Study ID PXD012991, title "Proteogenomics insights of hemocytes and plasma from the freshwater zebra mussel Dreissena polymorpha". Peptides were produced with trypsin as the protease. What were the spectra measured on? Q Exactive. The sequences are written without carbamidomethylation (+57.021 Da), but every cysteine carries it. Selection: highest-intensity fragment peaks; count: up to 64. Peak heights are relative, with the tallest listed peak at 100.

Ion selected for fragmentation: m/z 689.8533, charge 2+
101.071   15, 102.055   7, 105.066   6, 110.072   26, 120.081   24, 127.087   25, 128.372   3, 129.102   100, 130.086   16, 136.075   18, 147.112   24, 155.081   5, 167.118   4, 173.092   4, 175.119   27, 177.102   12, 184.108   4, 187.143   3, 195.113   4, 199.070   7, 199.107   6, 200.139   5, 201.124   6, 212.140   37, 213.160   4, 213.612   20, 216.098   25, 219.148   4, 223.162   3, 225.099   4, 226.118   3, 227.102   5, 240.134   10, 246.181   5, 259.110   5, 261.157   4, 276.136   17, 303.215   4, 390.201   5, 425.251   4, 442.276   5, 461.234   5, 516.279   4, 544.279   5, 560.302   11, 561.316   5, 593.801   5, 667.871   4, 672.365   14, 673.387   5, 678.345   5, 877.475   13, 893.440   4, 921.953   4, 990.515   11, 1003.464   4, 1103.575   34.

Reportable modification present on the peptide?
The answer is yes: oxidation on M2.

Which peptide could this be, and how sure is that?
#1 KM[+15.9949]PEGFLVANEK (confident, 99%)

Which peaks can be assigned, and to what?
102.055 → Imm-E
120.081 → Imm-F
129.102 → y1-H2O
130.086 → y1-NH3
147.112 → y1
212.140 → b2-CH4SO
259.110 → b2-NH3
276.136 → b2
390.201 → y3
461.234 → y4
544.279 → internal-PEGFL
560.302 → y5
673.387 → y6
877.475 → y8

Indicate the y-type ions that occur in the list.
y1, y3, y4, y5, y6 and y8.